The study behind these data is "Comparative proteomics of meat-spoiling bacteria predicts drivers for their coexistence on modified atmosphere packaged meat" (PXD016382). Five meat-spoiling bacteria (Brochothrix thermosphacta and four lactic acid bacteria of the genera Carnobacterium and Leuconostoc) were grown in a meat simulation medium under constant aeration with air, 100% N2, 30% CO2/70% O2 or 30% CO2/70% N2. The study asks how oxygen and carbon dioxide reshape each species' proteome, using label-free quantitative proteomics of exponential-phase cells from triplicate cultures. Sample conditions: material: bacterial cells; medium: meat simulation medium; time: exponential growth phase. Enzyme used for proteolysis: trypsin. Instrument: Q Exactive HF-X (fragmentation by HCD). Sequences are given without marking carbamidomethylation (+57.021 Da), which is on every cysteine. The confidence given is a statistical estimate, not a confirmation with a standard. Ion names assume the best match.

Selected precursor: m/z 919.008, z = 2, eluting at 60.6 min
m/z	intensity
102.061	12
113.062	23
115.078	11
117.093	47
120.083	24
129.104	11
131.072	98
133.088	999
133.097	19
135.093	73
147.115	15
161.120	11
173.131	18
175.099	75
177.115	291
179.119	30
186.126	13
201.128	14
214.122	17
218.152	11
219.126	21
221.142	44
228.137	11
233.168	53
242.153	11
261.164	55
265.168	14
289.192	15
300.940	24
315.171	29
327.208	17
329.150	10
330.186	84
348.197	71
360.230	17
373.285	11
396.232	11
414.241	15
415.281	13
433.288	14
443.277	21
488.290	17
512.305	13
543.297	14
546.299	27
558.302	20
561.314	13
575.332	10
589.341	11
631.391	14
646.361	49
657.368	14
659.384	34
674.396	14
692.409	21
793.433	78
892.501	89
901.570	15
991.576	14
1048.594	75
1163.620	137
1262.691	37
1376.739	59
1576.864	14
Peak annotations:
147.115 → y1
218.152 → y2
289.192 → y3
360.230 → y4
488.290 → y5
589.341 → y6
646.361 → y7
793.433 → y8
892.501 → y9
991.576 → y10
1048.594 → y11
1163.620 → y12
1262.691 → y13
1376.739 → y14
1576.864 → y16
261.164 → b2
348.197 → b3
575.332 → b5
674.396 → b6
129.104 → y1-H2O
201.128 → y2-NH3
330.186 → b3-H2O
558.302 → b5-NH3
657.368 → b6-NH3
233.168 → a2
214.122 → int. AAA
315.171 → int. SIN
327.208 → int. INV
329.150 → int. NVN(+0.98)
414.241 → int. SINV
120.083 → F immonium
Sequences that fit:
1. LFSINVN(+0.98)GVVFGTQAAAK (0.99)
Modified residues: deamidation on N7
Monoisotopic mass: 1835.9781 Da
Share of listed intensity explained: 35%
Order not shown by the fragments: L1-F2